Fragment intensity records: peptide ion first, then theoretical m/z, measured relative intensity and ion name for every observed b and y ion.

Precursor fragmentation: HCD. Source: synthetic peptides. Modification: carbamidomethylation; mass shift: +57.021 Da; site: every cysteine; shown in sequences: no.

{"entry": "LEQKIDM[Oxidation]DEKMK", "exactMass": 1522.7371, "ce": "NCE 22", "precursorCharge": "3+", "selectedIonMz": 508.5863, "ms2": [[147.1128, 14, "y1+"], [243.1339, 40, "b2+"], [371.1925, 7, "b3+"], [399.1802, 43, "y6++"], [437.7206, 52, "b7++"], [456.6937, 10, "y7++"], [577.2832, 18, "y9++"], [641.3125, 100, "y10++"], [705.8338, 46, "y11++"], [727.3985, 21, "b6+"]]}

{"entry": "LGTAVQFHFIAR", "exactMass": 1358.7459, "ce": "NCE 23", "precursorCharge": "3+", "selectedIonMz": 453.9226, "ms2": [[171.1128, 14, "b2+"], [175.1190, 1, "y1+"], [246.1561, 2, "y2+"], [272.1605, 5, "b3+"], [322.1874, 2, "y5++"], [343.1976, 1, "b4+"], [359.2401, 3, "y3+"], [395.7216, 3, "y6++"], [459.7509, 8, "y7++"], [506.3085, 7, "y4+"], [509.2851, 34, "y8++"], [544.8036, 35, "y9++"], [595.3275, 53, "y10++"], [623.8382, 100, "y11++"], [643.3674, 6, "y5+"], [790.4359, 8, "y6+"], [918.4944, 7, "y7+"], [1017.5629, 1, "y8+"]]}

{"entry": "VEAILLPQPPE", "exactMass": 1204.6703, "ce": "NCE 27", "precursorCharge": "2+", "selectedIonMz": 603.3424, "ms2": [[148.0604, 1, "y1+"], [229.1183, 5, "b2+"], [245.1132, 15, "y2+"], [300.1554, 10, "b3+"], [342.1660, 100, "y3+"], [413.2395, 10, "b4+"], [470.2245, 1, "y4+"], [526.3235, 15, "b5+"], [567.2773, 12, "y5+"], [639.4076, 10, "b6+"], [680.3614, 12, "y6+"], [736.4603, 1, "b7+"], [793.4454, 1, "y7+"], [864.5189, 4, "b8+"], [906.5295, 1, "y8+"], [961.5717, 1, "b9+"], [977.5666, 1, "y9+"]]}